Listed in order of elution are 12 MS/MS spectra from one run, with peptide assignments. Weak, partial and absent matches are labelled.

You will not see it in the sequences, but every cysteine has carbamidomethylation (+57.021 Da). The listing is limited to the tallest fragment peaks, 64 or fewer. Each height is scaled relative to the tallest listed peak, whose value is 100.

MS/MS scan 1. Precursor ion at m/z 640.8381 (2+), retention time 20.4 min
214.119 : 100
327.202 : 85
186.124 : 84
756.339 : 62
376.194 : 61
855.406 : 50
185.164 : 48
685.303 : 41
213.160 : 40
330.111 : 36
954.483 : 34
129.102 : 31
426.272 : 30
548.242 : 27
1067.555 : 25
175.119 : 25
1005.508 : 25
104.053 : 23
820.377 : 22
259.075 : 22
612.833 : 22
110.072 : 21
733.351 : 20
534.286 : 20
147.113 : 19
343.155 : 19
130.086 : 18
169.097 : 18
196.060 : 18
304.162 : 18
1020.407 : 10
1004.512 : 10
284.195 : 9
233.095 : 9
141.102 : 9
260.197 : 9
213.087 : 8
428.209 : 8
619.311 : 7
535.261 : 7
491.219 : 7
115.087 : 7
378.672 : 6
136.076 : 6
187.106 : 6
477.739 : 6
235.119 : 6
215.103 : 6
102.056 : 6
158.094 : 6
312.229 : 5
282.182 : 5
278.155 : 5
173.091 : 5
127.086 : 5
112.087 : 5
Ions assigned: 175.119 is y1 +R, 376.194 is y3 +SN, 491.219 is y4 +N[+0.9840], 548.242 is y5 +G, 685.303 is y6 +H, 343.155 is y6^2, 756.339 is y7 +A, 378.672 is y7^2, 855.406 is y8 +V, 428.209 is y8^2, 954.483 is y9 +V, 477.739 is y9^2, 1067.555 is y10 +L, 534.286 is y10^2, 214.119 is b2 +NV, 327.202 is b3 +L, 426.272 is b4 +V, 158.094 is y1-NH3, 186.124 is a2, 185.164 is internal VL-CO, 213.160 is internal VL, 312.229 is internal VLV, 110.072 is Imm-H, 112.087 is Imm-R-NH3
Likeliest peptide: NVLVVAHGN[+0.9840]SNR (fairly confident)
Monoisotopic mass: 1279.6633 Da
Bonds covered: 9 of 11
Species: Myxococcus xanthus
Measured neutral mass: 1279.662 Da

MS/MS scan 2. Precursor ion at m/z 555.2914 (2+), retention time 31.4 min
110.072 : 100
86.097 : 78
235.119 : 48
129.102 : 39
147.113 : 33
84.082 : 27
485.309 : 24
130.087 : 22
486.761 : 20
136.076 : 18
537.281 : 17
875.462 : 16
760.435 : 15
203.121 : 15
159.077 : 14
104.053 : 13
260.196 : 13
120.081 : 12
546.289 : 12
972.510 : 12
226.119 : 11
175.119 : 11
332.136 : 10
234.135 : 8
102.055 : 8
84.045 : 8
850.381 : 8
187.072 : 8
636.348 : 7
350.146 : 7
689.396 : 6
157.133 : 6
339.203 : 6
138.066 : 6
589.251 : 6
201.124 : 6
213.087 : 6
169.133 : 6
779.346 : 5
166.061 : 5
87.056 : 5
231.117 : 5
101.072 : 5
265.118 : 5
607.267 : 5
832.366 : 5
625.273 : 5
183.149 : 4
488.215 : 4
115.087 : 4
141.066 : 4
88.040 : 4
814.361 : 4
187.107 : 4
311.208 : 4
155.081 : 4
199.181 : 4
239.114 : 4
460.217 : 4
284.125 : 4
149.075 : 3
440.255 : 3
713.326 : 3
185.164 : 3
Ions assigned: 147.113 is y1 +K, 260.196 is y2 +L, 485.309 is y5 +PGA, 689.396 is y7 +GF, 760.435 is y8 +A, 875.462 is y9 +N[+0.9840], 972.510 is y10 +P, 486.761 is y10^2, 235.119 is b2 +HP, 350.146 is b3 +N[+0.9840], 625.273 is b6 +AGF, 779.346 is b8 +PG, 850.381 is b9 +A, 129.102 is y1-H2O, 130.087 is y1-NH3, 332.136 is b3-H2O, 607.267 is b6-H2O, 832.366 is b9-H2O, 546.289 is precursor-H2O^2, 155.081 is internal PG, 159.077 is internal N[+0.9840]A-CO, 187.072 is internal N[+0.9840]A, 213.087 is internal PN[+0.9840], 226.119 is internal PGA, 284.125 is internal PN[+0.9840]A, 339.203 is internal PGAL, 488.215 is internal PN[+0.9840]AGF, 84.082 is Imm-K-NH3, 86.097 is Imm-L/I, 110.072 is Imm-H, 120.081 is Imm-F
Likeliest peptide: HPN[+0.9840]AGFPGALK (confident)
Monoisotopic mass: 1108.5665 Da
Bonds covered: 8 of 10
Species: Myxococcus xanthus
Measured neutral mass: 1108.568 Da

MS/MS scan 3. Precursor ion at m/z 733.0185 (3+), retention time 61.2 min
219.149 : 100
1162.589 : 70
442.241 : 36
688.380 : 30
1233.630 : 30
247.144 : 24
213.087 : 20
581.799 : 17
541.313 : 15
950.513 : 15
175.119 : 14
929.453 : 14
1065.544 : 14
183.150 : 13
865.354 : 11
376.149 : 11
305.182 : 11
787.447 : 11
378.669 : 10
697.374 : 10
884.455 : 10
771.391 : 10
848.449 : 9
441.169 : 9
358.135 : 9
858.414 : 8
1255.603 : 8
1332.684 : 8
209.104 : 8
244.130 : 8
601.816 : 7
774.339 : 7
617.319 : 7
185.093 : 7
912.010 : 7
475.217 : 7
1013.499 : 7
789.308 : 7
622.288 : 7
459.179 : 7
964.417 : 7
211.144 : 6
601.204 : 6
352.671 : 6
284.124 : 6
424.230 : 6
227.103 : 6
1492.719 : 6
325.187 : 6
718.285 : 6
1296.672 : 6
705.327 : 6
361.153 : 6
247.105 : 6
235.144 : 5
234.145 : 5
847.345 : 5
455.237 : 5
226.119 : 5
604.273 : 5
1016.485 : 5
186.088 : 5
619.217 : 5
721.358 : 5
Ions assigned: 234.145 is y2 +SK, 305.182 is y3 +A, 442.241 is y4 +H, 541.313 is y5 +V, 688.380 is y6 +F, 787.447 is y7 +V, 950.513 is y8 +Y, 1065.544 is y9 +D, 1162.589 is y10 +P, 581.799 is y10^2, 1233.630 is y11 +A, 617.319 is y11^2, 1332.684 is y12 +V, 1492.719 is y13 +C, 247.144 is b2 +FV, 604.273 is b6, 705.327 is b7 +T, 865.354 is b8 +C, 964.417 is b9 +V, 424.230 is y4-H2O, 1016.485 is y19-H2O^2, 847.345 is b8-H2O, 219.149 is a2, 185.093 is internal PD-CO, 186.088 is internal GQ, 209.104 is internal HA, 213.087 is internal PD, 284.124 is internal APD, 358.135 is internal N[+0.9840]GGQ, 361.153 is internal TCV, 376.149 is internal PDY, 475.217 is internal PDYV, 622.288 is internal PDYVF, 721.358 is internal PDYVFV
Likeliest peptide: FVN[+0.9840]GGQTCVAPDYVFVHASK (fairly confident)
Monoisotopic mass: 2196.0310 Da
Bonds covered: 14 of 19
Species: Myxococcus xanthus
Measured neutral mass: 2196.034 Da

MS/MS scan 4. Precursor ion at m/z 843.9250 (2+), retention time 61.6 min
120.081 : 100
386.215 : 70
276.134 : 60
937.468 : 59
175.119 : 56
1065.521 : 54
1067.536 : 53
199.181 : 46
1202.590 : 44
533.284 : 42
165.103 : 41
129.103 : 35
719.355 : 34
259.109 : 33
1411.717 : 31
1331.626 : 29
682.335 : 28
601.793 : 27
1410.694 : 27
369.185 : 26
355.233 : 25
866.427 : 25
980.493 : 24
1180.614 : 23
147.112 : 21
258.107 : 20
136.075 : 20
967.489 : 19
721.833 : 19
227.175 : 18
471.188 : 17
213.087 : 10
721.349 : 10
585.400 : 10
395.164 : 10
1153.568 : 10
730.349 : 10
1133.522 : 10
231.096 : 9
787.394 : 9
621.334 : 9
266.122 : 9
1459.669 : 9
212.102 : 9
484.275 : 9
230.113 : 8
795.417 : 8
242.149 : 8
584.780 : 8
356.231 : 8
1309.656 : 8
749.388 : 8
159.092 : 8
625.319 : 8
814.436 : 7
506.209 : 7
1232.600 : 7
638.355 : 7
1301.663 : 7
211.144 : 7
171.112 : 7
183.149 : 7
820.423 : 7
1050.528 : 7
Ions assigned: 175.119 is y1 +R, 386.215 is y3 +PN, 533.284 is y4 +F, 719.355 is y5 +W, 866.427 is y6 +F, 937.468 is y7 +A, 1065.521 is y8 +Q, 1202.590 is y9 +H, 601.793 is y9^2, 1331.626 is y10 +E, 1459.669 is y11 +Q, 730.349 is y11^2, 227.175 is b2 +LI, 355.233 is b3 +Q, 484.275 is b4 +E, 621.334 is b5 +H, 749.388 is b6 +Q, 820.423 is b7 +A, 967.489 is b8 +F, 1153.568 is b9 +W, 369.185 is y3-NH3, 721.349 is y11-H2O^2, 721.833 is y11-NH3^2, 199.181 is a2, 212.102 is internal PN, 230.113 is internal QE-CO, 242.149 is internal IQ, 258.107 is internal QE, 266.122 is internal HQ, 395.164 is internal QEH, 120.081 is Imm-F, 159.092 is Imm-W
Likeliest peptide: LIQEHQAFWFPNR via the M+1 peak (fairly confident)
Monoisotopic mass: 1684.8474 Da
Bonds covered: 10 of 12
Species: Myxococcus xanthus
Measured neutral mass: 1685.835 Da (M+1 peak)

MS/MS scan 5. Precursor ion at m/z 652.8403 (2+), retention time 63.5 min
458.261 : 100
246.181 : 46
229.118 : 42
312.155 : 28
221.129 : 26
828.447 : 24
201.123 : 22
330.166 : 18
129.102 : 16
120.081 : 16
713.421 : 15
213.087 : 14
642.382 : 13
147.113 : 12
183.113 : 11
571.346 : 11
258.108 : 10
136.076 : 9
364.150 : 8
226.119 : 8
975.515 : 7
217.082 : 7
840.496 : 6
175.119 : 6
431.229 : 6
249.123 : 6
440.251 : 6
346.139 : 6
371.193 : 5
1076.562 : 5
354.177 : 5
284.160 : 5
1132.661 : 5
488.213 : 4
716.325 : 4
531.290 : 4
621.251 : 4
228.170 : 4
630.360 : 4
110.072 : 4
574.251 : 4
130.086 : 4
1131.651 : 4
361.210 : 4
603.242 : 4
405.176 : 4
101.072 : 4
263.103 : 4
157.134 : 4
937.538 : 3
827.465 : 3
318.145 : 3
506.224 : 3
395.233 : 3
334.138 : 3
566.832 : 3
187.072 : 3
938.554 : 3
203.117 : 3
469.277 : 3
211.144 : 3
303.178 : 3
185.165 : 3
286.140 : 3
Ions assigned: 147.113 is y1 +K, 246.181 is y2 +V, 361.210 is y3 +D, 458.261 is y4 +P, 571.346 is y5 +I, 642.382 is y6 +A, 713.421 is y7 +A, 828.447 is y8 +N[+0.9840], 975.515 is y9 +F, 1076.562 is y10 +T, 229.118 is b2 +LD, 330.166 is b3 +T, 129.102 is y1-H2O, 130.086 is y1-NH3, 228.170 is y2-H2O, 440.251 is y4-H2O, 312.155 is b3-H2O, 574.251 is b5-H2O, 716.325 is b7-H2O, 201.123 is a2, 187.072 is internal N[+0.9840]A, 211.144 is internal IP, 213.087 is internal PD, 217.082 is internal DT, 221.129 is internal TF-CO, 249.123 is internal TF, 258.108 is internal N[+0.9840]AA, 263.103 is internal FN[+0.9840], 334.138 is internal FN[+0.9840]A, 346.139 is internal DTF-H2O, 364.150 is internal DTF, 371.193 is internal N[+0.9840]AAI, 405.176 is internal FN[+0.9840]AA, 120.081 is Imm-F
Likeliest peptide: LDTFN[+0.9840]AAIPDVK (confident)
Monoisotopic mass: 1303.6660 Da
Bonds covered: 10 of 11
Species: Myxococcus xanthus
Measured neutral mass: 1303.666 Da

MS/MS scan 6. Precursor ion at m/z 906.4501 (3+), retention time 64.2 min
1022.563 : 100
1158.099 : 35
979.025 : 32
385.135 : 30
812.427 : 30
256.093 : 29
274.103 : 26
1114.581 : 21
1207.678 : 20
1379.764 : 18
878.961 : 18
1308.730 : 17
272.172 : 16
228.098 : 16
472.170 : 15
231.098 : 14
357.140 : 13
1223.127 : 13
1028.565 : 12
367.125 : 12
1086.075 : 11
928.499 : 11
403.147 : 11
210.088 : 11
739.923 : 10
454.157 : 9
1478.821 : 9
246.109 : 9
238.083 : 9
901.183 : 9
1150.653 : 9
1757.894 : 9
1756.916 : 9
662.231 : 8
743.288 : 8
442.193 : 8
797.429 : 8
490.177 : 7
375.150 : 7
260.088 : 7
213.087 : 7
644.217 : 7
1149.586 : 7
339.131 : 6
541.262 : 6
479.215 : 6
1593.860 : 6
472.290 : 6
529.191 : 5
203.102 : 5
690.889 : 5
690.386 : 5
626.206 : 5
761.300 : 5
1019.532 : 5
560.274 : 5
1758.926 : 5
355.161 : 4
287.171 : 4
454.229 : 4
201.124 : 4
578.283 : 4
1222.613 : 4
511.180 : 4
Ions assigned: 272.172 is y2 +PR, 472.290 is y4 +TV, 812.427 is y7 +PNE, 1022.563 is y9 +PL, 1150.653 is y10 +K, 1207.678 is y11 +G, 1308.730 is y12 +T, 1379.764 is y13 +A, 690.386 is y13^2, 1478.821 is y14 +V, 739.923 is y14^2, 1593.860 is y15 +D, 797.429 is y15^2, 1756.916 is y16 +Y, 878.961 is y16^2, 928.499 is y17^2 +V, 979.025 is y18^2 +T, 1028.565 is y19^2 +V, 1086.075 is y20^2 +D, 1114.581 is y21^2 +G, 1158.099 is y22^2 +S, 1222.613 is y23^2 +E, 274.103 is b3 +N[+0.9840]GT, 403.147 is b4 +E, 490.177 is b5 +S, 662.231 is b7 +GD, 761.300 is b8 +V, 1149.586 is y22-NH3^2, 256.093 is b3-H2O, 385.135 is b4-H2O, 472.170 is b5-H2O, 529.191 is b6-H2O, 644.217 is b7-H2O, 743.288 is b8-H2O, 246.109 is a3, 375.150 is a4, 201.124 is internal VT, 203.102 is internal TE-CO, 213.087 is internal TE-H2O, 231.098 is internal TE, 260.088 is internal SGD, 287.171 is internal TGK, 442.193 is internal PNET, 454.229 is internal LPNE, 479.215 is internal TVYD, 541.262 is internal PNETV, 690.889 is y13^2 isotope
Likeliest peptide: N[+0.9840]GTESGDVTVYDVATGKPLPNETVPR (confident)
Monoisotopic mass: 2716.3192 Da
Bonds covered: 18 of 25
Species: Myxococcus xanthus
Measured neutral mass: 2716.328 Da

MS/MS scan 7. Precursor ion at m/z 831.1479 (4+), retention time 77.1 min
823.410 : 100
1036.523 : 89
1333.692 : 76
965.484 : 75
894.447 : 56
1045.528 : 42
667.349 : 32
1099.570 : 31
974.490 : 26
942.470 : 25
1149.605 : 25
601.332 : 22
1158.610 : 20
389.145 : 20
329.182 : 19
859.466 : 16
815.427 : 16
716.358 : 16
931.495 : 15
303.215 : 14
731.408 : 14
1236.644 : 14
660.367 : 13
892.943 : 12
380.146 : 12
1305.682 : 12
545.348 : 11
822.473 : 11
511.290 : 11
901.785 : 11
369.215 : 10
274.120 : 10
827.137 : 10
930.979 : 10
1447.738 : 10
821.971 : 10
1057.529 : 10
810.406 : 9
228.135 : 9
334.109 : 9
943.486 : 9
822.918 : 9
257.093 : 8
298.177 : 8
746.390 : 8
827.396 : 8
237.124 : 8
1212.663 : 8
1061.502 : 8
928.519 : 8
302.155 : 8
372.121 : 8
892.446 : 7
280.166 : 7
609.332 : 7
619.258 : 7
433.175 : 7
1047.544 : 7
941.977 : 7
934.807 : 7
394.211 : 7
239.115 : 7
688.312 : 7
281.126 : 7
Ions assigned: 303.215 is y2 +KR, 545.348 is y4 +IE, 660.367 is y5 +D, 731.408 is y6 +A, 859.466 is y7 +Q, 974.490 is y8 +D, 1045.528 is y9 +A, 1158.610 is y10 +L, 1305.682 is y11 +F, 810.406 is y14^2 +EGQ, 930.979 is y17^2 +GAL, 901.785 is y24^3, 934.807 is y25^3 +V, 274.120 is b2 +WS, 389.145 is b3 +D, 619.258 is b5 +MV, 334.109 is internal SDM, 433.175 is internal SDMV
Likeliest peptide: WSDMVN[+0.9840]DVQKEQGALEGQFLADQADIEKR (fairly confident); WSDMVNDVQ[+0.9840]KEQGALEGQFLADQADIEKR (doubtful); WSDMVNDVQKEQ[+0.9840]GALEGQFLADQADIEKR (doubtful)
Monoisotopic mass: 3320.5619 Da
Bonds covered: 15 of 28
Species: Myxococcus xanthus
Measured neutral mass: 3320.562 Da

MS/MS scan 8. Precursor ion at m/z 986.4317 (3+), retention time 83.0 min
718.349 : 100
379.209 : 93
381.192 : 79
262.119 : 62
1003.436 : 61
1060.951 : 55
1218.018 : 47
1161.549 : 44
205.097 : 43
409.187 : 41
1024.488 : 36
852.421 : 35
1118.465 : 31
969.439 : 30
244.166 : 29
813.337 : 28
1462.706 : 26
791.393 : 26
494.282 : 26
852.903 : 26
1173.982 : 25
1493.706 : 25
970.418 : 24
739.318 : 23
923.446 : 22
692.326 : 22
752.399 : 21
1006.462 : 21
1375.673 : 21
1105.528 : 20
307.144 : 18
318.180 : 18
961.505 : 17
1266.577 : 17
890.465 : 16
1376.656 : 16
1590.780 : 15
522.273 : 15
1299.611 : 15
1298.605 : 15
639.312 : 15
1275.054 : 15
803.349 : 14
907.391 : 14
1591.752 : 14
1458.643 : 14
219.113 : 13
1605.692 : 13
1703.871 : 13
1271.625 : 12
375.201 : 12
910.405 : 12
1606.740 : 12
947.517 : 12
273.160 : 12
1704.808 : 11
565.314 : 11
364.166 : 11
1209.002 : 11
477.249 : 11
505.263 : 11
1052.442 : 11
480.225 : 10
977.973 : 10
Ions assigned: 379.209 is y3 +GFR, 739.318 is y6 +NMD, 923.446 is y8 +AI, 1024.488 is y9 +T, 1161.549 is y10 +H, 1298.605 is y11 +H, 1458.643 is y12 +C, 803.349 is y13^2 +F, 910.405 is y15^2 +DV, 1003.436 is y17^2 +GE, 1060.951 is y18^2 +N[+0.9840], 1118.465 is y19^2 +D, 1218.018 is y21^2 +AQ, 205.097 is b2 +GF, 262.119 is b3 +G, 409.187 is b4 +F, 522.273 is b5 +I, 1052.442 is y18-NH3^2, 1173.982 is y20-NH3^2, 1209.002 is y21-H2O^2, 381.192 is a4, 318.180 is internal GFI, 1299.611 is y11 isotope
Likeliest peptide: GFGFIAQDN[+0.9840]GEDVFCHHTAINMDGFR via the M+1 peak (fairly confident)
Monoisotopic mass: 2955.2705 Da
Bonds covered: 16 of 25
Species: Myxococcus xanthus
Measured neutral mass: 2956.273 Da (M+1 peak)

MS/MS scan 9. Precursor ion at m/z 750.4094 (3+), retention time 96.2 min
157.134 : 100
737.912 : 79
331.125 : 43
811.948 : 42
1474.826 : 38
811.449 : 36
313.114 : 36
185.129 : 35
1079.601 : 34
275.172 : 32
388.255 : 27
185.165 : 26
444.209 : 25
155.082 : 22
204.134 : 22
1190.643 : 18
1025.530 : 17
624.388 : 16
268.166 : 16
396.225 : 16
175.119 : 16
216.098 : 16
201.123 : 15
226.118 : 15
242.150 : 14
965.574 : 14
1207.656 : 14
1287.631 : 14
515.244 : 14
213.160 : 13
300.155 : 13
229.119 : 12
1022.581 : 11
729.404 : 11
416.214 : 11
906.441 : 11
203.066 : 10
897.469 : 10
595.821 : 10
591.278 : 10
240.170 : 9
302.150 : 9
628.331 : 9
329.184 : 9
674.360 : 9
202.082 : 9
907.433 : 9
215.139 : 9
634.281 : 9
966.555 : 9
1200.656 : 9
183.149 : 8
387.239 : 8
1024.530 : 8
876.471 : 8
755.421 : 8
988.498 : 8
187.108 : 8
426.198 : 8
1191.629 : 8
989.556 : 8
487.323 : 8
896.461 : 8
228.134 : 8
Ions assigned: 204.134 is y2 +GK, 275.172 is y3 +A, 388.255 is y4 +I, 487.323 is y5 +V, 624.388 is y6 +H, 755.421 is y7 +M, 1022.581 is y10 +GPL, 1079.601 is y11 +G, 1207.656 is y12 +Q, 1474.826 is y15 +PGI, 737.912 is y15^2, 811.449 is y16^2 +F, 185.129 is b2 +AI, 300.155 is b3 +N[+0.9840], 515.244 is b5 +SQ, 628.331 is b6 +I, 187.108 is y2-NH3, 1190.643 is y12-NH3, 595.821 is y12-NH3^2, 729.404 is y15-NH3^2, 1025.530 is b10-NH3, 157.134 is a2, 155.082 is internal PG, 185.165 is internal VI-CO, 201.123 is internal IN[+0.9840]-CO, 203.066 is internal N[+0.9840]S, 213.160 is internal VI, 216.098 is internal SQ, 229.119 is internal IN[+0.9840], 242.150 is internal QI, 268.166 is internal PGI, 302.150 is internal FPG, 313.114 is internal N[+0.9840]SQ-H2O, 329.184 is internal SQI, 331.125 is internal N[+0.9840]SQ, 396.225 is internal PGIQ, 444.209 is internal IN[+0.9840]SQ, 811.948 is y16^2 isotope
Likeliest peptide: AIN[+0.9840]SQIFPGIQGGPLMHVIAGK (confident)
Monoisotopic mass: 2248.2038 Da
Bonds covered: 14 of 21
Species: Myxococcus xanthus
Measured neutral mass: 2248.206 Da

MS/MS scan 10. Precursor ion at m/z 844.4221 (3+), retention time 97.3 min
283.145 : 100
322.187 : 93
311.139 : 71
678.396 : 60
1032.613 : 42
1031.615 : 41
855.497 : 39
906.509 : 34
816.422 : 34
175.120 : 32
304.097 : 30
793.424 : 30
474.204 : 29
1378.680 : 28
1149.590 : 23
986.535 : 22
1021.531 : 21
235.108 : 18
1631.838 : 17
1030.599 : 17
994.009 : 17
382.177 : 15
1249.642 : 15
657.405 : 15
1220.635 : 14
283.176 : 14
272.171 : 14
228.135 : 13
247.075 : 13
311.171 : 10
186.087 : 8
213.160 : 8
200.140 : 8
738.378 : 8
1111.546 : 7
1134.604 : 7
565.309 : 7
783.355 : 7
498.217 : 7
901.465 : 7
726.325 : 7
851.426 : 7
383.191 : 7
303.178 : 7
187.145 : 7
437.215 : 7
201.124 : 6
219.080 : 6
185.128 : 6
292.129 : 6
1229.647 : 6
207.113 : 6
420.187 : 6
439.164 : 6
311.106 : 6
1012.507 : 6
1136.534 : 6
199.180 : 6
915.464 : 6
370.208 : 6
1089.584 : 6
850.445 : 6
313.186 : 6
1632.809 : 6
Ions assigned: 175.120 is y1 +R, 322.187 is y2 +F, 437.215 is y3 +D, 565.309 is y4 +K, 678.396 is y5 +L, 793.424 is y6 +N[+0.9840], 906.509 is y7 +L, 1021.531 is y8 +D, 1134.604 is y9 +L, 1249.642 is y10 +D, 1378.680 is y11 +E, 1631.838 is y14 +PGV, 816.422 is y14^2, 901.465 is y16^2 +LG, 994.009 is y18^2 +AN, 311.139 is b2 +YF, 474.204 is b3 +Y, 420.187 is y3-NH3, 1136.534 is b11-NH3, 283.145 is a2, 186.087 is internal AN, 200.140 is internal NL-CO, 207.113 is internal YA-CO, 228.135 is internal NL, 235.108 is internal YA, 311.171 is internal GPGV, 370.208 is internal AANL, 382.177 is internal FYA, 383.191 is internal PGVE, 498.217 is internal PGVED
Likeliest peptide: YFYAANLGPGVEDLDLN[+0.9840]LKDFR (confident)
Monoisotopic mass: 2530.2380 Da
Bonds covered: 16 of 21
Species: Myxococcus xanthus
Measured neutral mass: 2530.244 Da

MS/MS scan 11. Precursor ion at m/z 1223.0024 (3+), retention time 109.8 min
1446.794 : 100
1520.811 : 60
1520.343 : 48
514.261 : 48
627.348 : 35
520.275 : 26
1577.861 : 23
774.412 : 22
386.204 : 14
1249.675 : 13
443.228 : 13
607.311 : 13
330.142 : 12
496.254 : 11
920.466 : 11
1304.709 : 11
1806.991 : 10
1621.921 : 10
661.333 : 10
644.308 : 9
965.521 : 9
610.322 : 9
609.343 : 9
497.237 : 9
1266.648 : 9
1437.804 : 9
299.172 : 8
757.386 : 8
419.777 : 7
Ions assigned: 520.275 is y4, 607.311 is y5 +S, 920.466 is y8 +EAL, 1266.648 is y11 +AFK, 1621.921 is y15, 1446.794 is y28^2, 1520.343 is y29^2 +F, 299.172 is b3 +AIN, 386.204 is b4 +S, 514.261 is b5 +Q, 627.348 is b6 +I, 774.412 is b7 +F, 1304.709 is y25-NH3^2, 1437.804 is y28-H2O^2, 496.254 is b5-H2O, 497.237 is b5-NH3, 609.343 is b6-H2O, 610.322 is b6-NH3, 757.386 is b7-NH3, 330.142 is internal NSQ, 443.228 is internal INSQ
Likeliest peptide: AINSQIFPGIQGGPLMHVIAGKAVAFKEALSPEFK via the M+1 peak (fairly confident)
Monoisotopic mass: 3664.9803 Da
Bonds covered: 10 of 34
Species: Myxococcus xanthus
Measured neutral mass: 3665.985 Da (M+1 peak)

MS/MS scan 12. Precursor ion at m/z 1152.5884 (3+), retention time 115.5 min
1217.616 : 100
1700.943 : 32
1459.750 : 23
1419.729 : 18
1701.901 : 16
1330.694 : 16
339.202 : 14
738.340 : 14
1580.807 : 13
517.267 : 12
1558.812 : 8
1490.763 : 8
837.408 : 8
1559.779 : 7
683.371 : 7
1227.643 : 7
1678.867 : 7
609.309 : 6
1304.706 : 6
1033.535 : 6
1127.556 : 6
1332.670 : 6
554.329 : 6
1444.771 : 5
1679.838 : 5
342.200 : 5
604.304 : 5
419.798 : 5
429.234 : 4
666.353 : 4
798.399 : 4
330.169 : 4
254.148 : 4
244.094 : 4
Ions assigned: 738.340 is y6, 837.408 is y7 +V, 1033.535 is y9 +PV, 517.267 is y9^2, 1217.616 is y11 +PS, 609.309 is y11^2, 1330.694 is y12 +L, 1459.750 is y13 +E, 1558.812 is y14 +V, 554.329 is b6, 683.371 is b7 +E, 798.399 is b8 +D, 1127.556 is b11 +ESL, 244.094 is internal DQ, 342.200 is internal LVE, 429.234 is internal ESLV
Likeliest peptide: AGAQLLEDESLVDQVTN[+0.9840]LVELPSPVVGTFEER (tentative); AGAQLLEDESLVDQVTNLVELPSPVVGTFEER via the M+1 peak (doubtful); AGAQLLEDESLVDQ[+0.9840]VTNLVELPSPVVGTFEER (doubtful)
Species: Myxococcus xanthus
Measured neutral mass: 3454.743 Da

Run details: This one is from Myxococcus xanthus DK 1622. Protease used: trypsin. Data were collected on Q Exactive.